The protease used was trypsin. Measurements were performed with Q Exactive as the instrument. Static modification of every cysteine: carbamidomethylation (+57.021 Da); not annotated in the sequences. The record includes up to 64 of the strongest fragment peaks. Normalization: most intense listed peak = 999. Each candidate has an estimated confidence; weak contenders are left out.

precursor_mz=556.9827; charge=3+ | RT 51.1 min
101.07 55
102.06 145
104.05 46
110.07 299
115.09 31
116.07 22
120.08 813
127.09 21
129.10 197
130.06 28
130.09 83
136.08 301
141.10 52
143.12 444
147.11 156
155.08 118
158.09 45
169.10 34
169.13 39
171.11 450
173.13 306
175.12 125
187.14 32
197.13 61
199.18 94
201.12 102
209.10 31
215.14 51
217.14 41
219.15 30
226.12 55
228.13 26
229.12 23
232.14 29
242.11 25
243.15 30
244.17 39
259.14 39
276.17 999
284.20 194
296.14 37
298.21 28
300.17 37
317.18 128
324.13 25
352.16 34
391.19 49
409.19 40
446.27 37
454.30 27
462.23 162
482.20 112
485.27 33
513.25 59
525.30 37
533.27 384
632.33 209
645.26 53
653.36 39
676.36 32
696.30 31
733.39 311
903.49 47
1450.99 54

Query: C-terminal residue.
Arginine, symbol R.

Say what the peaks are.
m/z 127.09: internal GP-CO
m/z 141.10: internal PA-CO
m/z 143.12: a2
m/z 155.08: internal GP
m/z 158.09: y1-NH3
m/z 169.10: internal PA
m/z 171.11: b2
m/z 173.13: internal TV-CO
m/z 175.12: y1
m/z 187.14: internal LT-CO
m/z 197.13: internal LT-H2O
m/z 201.12: internal TV
m/z 215.14: internal LT
m/z 226.12: internal GPA
m/z 242.11: internal SGP
m/z 259.14: y2-NH3
m/z 276.17: y2
m/z 284.20: b3
m/z 298.21: internal AII
m/z 391.19: y3
m/z 454.30: b5
m/z 462.23: y4
m/z 533.27: y5
m/z 632.33: y6
m/z 733.39: y7
m/z 903.49: y9

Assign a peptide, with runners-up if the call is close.
VAIIGSGPAGLTVAADTR
ID confidence: 0.99
Other candidates: none

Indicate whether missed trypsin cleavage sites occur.
Zero missed sites.

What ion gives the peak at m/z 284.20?
For m/z 284.20, the assignment is b3: the first 3 residues (VAI), charge 1+.